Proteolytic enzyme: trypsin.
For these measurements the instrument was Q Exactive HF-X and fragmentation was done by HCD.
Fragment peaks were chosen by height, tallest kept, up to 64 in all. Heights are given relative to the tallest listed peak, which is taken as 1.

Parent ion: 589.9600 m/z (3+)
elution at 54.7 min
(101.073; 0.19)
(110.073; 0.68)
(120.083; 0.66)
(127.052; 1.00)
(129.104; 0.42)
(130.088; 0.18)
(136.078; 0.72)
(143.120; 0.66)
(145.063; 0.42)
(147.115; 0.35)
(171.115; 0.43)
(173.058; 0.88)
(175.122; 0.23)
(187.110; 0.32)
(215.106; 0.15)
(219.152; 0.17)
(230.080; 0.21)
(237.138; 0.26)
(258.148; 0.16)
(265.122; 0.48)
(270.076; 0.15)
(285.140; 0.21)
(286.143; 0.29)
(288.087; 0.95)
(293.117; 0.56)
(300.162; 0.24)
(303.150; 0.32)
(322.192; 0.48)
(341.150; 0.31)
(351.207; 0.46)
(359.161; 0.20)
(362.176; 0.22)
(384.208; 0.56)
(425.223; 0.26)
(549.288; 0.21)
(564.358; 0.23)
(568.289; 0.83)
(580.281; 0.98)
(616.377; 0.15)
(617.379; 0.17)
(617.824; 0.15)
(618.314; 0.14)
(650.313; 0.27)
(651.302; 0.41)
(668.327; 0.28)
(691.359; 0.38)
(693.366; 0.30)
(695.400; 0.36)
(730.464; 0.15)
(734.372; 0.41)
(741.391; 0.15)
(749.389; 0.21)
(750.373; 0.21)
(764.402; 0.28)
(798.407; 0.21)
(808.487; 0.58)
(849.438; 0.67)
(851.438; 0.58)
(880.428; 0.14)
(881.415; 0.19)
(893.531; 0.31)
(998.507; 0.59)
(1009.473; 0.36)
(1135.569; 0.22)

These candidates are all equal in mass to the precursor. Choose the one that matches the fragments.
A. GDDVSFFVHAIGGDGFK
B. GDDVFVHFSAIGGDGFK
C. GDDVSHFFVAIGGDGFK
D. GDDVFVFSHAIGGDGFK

Option B, GDDVFVHFSAIGGDGFK. Matched ions (b and y): 9 for A, 14 for B, 9 for C and 12 for D.

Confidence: 99%
Peak labels:
Imm-H: 110.073
Imm-F: 120.083
y(1)-H2O: 129.104
y(1)-NH3: 130.088
a(2): 145.063
y(1): 147.115
b(2): 173.058
GGD internal: 230.080
b(3)-H2O: 270.076
b(3): 288.087
y(3): 351.207
DVF internal: 362.176
FVH internal: 384.208
y(11)(2+): 568.289
y(6): 580.281
y(12)(2+): 617.824
y(13)(2+): 691.359
y(7): 693.366
y(8): 764.402
y(15)(2+): 798.407
y(9): 851.438
y(10): 998.507
y(11): 1135.569